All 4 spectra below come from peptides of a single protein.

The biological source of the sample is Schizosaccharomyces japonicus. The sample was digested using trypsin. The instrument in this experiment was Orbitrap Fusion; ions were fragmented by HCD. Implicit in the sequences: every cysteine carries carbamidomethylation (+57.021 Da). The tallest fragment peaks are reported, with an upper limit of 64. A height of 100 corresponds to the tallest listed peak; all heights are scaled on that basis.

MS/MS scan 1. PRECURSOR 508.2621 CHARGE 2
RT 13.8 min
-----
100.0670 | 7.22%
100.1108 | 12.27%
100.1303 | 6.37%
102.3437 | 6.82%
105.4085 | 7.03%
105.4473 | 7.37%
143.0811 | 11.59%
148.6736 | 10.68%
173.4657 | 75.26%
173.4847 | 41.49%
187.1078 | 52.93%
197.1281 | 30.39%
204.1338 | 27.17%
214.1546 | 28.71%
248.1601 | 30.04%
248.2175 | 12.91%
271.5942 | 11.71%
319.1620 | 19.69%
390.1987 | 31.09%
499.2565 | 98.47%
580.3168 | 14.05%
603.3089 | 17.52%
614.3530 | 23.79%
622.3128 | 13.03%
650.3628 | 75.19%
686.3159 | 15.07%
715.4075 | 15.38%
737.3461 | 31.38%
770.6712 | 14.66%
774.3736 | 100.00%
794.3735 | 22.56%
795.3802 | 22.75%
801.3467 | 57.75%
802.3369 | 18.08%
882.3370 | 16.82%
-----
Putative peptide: QIGNNVADGK, 99%
Assigned peaks: 187.11 = y2-NH3 | 204.13 = y2 | 214.15 = a2 | 319.16 = y3 | 390.20 = y4 | 499.26 = parent-H2O++ | 603.31 = y6 | 774.37 = y8 | 794.37 = b8-H2O | 795.38 = b8-H2O 13C

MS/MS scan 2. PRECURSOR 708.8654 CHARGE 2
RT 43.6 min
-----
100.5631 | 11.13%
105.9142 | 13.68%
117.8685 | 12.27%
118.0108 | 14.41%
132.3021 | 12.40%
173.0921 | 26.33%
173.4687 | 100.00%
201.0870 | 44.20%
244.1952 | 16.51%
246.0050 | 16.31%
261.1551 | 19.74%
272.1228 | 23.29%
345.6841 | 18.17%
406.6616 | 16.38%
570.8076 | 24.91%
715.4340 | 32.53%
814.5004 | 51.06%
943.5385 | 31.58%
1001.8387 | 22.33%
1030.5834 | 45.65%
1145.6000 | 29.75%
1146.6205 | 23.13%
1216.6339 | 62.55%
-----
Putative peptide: AEADSEVEILVGGK, 99%
Assigned peaks: 173.09 = a2 | 201.09 = b2 | 261.16 = y3 | 272.12 = b3 | 715.43 = y7 | 814.50 = y8 | 943.54 = y9 | 1030.58 = y10 | 1145.60 = y11 | 1216.63 = y12

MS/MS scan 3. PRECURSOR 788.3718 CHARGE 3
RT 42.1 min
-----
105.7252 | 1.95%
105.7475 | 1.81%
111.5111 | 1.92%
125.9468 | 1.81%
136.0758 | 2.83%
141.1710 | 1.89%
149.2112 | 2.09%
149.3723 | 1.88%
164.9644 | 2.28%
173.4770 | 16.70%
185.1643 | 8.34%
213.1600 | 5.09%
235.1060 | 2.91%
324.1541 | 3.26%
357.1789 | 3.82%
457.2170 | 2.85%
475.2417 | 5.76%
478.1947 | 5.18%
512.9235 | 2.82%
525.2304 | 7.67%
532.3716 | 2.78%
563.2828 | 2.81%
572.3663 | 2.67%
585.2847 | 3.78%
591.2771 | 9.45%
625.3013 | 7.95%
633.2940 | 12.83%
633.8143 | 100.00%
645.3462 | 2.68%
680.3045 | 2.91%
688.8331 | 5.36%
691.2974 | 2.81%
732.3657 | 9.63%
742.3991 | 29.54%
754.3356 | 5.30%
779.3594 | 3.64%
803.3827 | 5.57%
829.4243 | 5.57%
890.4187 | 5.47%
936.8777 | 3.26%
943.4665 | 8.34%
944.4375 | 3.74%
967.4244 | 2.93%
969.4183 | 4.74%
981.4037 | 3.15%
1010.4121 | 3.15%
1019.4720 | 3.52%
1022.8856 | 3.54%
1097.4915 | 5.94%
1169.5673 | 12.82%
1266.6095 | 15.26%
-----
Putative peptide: YANELYSQQPPENSPGIWNR, 99%
Assigned peaks: 136.08 = imm(Y) | 235.11 = b2 | 324.15 = PPE internal | 357.18 = NEL internal | 475.24 = y3 | 478.19 = b4 | 525.23 = PPENS internal | 563.28 = a5 | 585.28 = y10++ | 591.28 = b5 | 625.30 = y11-NH3++ | 633.81 = y11++ | 645.35 = y5 | 688.83 = y12-H2O++ | 742.40 = y6 | 754.34 = b6 | 829.42 = y7 | 943.47 = y8 | 969.42 = b8 | 1097.49 = b9 | 1169.57 = y10 | 1266.61 = y11

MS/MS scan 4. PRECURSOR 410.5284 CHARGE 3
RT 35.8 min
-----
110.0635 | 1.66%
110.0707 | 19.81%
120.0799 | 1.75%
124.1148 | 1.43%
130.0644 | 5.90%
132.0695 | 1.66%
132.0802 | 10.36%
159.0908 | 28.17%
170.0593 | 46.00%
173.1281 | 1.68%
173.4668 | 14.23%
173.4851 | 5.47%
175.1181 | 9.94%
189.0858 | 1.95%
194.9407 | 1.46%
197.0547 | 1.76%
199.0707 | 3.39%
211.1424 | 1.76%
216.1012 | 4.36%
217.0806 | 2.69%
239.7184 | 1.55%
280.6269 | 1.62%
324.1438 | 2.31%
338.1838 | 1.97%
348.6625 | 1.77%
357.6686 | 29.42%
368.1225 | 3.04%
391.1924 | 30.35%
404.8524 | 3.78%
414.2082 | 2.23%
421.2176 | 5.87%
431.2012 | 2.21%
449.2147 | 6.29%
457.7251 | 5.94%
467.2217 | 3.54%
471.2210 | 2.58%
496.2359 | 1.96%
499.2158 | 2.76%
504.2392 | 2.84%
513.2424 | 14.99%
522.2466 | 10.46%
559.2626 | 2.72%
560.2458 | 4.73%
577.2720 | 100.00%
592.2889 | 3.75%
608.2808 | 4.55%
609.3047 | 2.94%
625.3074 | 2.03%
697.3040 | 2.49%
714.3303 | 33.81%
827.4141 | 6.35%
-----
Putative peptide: WESLHWSER, 99%
Assigned peaks: 110.07 = imm(H) | 159.09 = imm(W) | 175.12 = y1 | 189.09 = ES-CO internal | 199.07 = ES-H2O internal | 217.08 = ES internal | 280.63 = y4-NH3++ | 324.14 = HW internal | 338.18 = SLH internal | 348.66 = y5-H2O++ | 357.67 = y5++ | 391.19 = y3 | 404.85 = parent-NH3+++ | 414.21 = y6++ | 449.21 = y7-NH3++ | 457.73 = y7++ | 467.22 = ESLH internal | 513.24 = y8-H2O++ | 522.25 = y8++ | 559.26 = y4-H2O | 560.25 = y4-NH3 | 577.27 = y4 | 697.30 = y5-NH3 | 714.33 = y5 | 827.41 = y6

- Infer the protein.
  Multifunctional fusion protein (put2, B6K1X2).

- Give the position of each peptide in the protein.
  WESLHWSER (97-105), YANELYSQQPPENSPGIWNR (157-176), QIGNNVADGK (279-288), AEADSEVEILVGGK (392-405).

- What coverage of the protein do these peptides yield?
  covered=53; length=549 residues; coverage=10%